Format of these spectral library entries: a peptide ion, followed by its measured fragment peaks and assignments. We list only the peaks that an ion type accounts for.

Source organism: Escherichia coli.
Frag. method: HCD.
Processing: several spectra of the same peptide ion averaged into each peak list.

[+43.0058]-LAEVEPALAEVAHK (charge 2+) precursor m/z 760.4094
102.055/6 <E immonium>
110.072/19 <H immonium>
129.102/38 <a1>
130.087/7 <y1-17>
147.113/16 <y1>
157.098/44 <b1>
200.140/6 <a2>
228.135/76 <b2>
266.161/7 <y2-18>
284.172/14 <y2>
300.156/16 <internal-AEV>
314.171/23 <internal-LAE>
329.182/10 <a3>
355.209/13 <y3>
357.177/100 <b3>
429.198/6 <internal-AEVE>
454.276/11 <y4>
456.245/24 <b4>
468.268/13 <y9(2+)>
482.261/10 <internal-PALAE>
523.784/5 <y10-18(2+)>
581.327/9 <internal-PALAEV>
583.319/9 <y5>
654.356/16 <y6>
767.441/8 <y7>
838.476/5 <y8>
917.520/6 <y9-18>
935.531/98 <y9>
1046.564/15 <y10-18>
1064.573/37 <y10>
1163.643/19 <y11>
1292.678/7 <y12>
Posterior probability: 99%